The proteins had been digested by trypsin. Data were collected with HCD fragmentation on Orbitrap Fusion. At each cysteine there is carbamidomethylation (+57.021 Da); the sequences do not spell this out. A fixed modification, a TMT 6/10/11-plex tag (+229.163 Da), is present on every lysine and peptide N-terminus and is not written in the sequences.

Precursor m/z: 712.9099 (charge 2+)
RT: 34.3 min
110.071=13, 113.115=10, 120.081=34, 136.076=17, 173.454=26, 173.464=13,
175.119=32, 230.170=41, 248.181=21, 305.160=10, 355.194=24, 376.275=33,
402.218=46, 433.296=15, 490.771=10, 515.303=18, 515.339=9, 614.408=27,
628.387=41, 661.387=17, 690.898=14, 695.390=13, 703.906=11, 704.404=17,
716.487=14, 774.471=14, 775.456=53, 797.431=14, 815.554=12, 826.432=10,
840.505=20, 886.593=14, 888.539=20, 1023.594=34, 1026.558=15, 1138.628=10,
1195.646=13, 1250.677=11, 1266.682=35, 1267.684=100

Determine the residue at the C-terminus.
R (arginine).

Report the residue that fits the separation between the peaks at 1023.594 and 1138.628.
For a gap of 115.034, the match is aspartate (D), with residue mass 115.027.

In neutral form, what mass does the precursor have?
First m/z − 1.00728, then × 2: 1423.805 Da.

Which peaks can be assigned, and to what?
175.119 = y1; 797.431 = y6; 1023.594 = y8; 1138.628 = y9; 402.218 = b2; 515.303 = b3; 628.387 = b4; 775.456 = b5; 888.539 = b6; 305.160 = y2-NH3; 703.906 = p-H2O^2+; 120.081 = imm(F); 230.170 = intact tag; 704.404 = p-H2O^2+ M+1

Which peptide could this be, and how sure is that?
GDLLFLTNFR
Estimated probability: 0.99

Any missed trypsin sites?
No, none.